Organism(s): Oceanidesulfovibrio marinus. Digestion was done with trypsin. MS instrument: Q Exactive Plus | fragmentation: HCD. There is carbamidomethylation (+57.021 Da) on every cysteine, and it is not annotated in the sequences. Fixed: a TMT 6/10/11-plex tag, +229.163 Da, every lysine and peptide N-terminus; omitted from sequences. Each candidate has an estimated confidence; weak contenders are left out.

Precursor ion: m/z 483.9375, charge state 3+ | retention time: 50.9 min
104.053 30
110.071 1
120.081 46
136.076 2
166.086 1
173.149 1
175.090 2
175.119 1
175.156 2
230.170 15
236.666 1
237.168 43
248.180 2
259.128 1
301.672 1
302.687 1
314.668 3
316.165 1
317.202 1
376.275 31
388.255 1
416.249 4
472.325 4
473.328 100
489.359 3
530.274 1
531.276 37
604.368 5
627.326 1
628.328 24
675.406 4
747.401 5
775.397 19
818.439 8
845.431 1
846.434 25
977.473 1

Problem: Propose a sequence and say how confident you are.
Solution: WDPFAMPK
P(correct): 0.99

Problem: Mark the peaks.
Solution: Imm-M 104.05, Imm-F 120.08, tag ion 230.17, y2^2 237.17, y3^2 302.69, int(PFA) 316.17, y1 376.28, a1 388.26, b1 416.25, y2 473.33, b2 531.28, y3 604.37, b3 628.33, y4 675.41, a4 747.40, b4 775.40, a5 818.44, b5 846.43, b6 977.47

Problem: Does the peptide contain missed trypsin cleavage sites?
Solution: None present.